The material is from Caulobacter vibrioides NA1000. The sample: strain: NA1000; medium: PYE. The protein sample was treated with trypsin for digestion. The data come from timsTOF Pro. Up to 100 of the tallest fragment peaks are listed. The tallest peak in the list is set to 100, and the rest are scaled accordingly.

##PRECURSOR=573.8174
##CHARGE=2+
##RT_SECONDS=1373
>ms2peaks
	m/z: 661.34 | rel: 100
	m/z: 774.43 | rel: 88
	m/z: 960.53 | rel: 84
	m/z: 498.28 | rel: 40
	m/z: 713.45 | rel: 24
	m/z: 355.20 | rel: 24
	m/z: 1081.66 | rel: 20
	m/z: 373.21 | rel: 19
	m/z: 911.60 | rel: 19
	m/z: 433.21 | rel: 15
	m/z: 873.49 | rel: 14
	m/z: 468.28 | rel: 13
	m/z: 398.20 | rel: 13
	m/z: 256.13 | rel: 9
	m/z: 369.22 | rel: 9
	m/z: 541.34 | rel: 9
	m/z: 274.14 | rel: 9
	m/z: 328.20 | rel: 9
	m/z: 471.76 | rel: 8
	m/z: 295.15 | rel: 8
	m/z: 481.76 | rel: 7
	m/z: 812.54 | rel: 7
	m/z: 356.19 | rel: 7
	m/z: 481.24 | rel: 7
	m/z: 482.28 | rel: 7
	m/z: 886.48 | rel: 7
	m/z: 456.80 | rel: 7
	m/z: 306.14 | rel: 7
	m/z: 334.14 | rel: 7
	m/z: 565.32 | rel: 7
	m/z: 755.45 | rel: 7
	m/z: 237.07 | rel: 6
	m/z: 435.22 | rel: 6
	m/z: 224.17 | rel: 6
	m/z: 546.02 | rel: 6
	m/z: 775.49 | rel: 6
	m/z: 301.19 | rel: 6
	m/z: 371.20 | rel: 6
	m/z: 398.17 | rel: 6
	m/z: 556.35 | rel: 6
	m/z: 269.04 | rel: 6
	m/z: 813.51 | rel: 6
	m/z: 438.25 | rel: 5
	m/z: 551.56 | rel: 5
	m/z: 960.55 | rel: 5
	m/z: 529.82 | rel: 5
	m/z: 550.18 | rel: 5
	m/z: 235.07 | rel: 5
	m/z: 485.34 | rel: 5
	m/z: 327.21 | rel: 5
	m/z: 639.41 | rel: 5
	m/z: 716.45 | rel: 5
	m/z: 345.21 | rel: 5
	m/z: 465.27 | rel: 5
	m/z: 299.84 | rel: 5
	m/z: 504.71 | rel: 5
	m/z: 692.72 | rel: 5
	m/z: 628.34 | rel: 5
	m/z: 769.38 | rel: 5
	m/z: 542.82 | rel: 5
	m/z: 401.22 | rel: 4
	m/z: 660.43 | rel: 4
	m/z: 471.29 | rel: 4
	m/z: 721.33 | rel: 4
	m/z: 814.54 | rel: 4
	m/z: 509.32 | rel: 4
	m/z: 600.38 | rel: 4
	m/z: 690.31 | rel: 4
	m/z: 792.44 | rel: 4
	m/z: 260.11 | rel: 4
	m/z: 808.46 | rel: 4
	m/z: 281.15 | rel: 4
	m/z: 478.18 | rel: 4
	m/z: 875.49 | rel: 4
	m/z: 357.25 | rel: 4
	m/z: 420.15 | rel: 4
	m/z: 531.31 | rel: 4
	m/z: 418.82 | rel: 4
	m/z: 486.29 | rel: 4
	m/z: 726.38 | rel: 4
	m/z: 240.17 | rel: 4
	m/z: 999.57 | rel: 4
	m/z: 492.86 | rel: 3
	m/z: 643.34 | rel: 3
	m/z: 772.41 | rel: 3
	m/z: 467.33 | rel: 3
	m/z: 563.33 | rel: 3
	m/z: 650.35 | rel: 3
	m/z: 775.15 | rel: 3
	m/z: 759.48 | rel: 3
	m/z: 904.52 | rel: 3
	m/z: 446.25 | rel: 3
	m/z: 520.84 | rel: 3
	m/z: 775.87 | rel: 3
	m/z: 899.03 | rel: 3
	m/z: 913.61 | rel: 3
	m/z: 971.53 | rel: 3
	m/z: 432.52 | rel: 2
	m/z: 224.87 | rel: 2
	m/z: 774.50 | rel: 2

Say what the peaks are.
b(3)-18 256.13, b(3) 274.14, y(2)-17 295.15, a(4) 345.21, b(4)-18 355.20, b(4) 373.21, b(5)-18 468.28, y(8)-18^2+ 471.76, b(5) 486.29, y(4) 498.28, y(5) 661.34, y(6) 774.43, y(7) 873.49, y(8) 960.53

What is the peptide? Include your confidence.
SVSVIYVSHR
Probability correct: 0.99
Not ruled out: none close
Probable second peptide in the scan: SM[+15.9949]VVLDKPIK (2+, m/z 573.33): b(2) 235.07, y(3) 357.25, b(4) 433.21, y(4) 485.34, y(5) 600.38, y(6) 713.45, b(8) 886.48, y(8) 911.60